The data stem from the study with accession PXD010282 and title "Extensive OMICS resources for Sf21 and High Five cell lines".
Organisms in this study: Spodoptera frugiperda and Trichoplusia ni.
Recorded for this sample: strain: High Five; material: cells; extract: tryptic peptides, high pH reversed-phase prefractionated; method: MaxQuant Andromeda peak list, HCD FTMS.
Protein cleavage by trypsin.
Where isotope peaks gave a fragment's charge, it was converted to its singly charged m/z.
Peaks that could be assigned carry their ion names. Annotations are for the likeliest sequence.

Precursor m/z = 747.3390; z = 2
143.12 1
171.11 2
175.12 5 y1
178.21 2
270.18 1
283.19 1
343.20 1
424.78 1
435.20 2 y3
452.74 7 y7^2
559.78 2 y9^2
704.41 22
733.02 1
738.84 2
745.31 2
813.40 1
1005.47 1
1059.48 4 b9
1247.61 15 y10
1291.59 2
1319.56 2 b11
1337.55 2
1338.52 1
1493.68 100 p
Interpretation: MDEVDRLAEMER [90%]
Modified residues: none | Chemical formula: C59H100N18O23S2 | Precursor error: -1.0 ppm | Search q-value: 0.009 | Precursor neutral mass: 1492.663 Da | Order taken from the database: M1-D2, V4-D5, R6-E9, M10-E11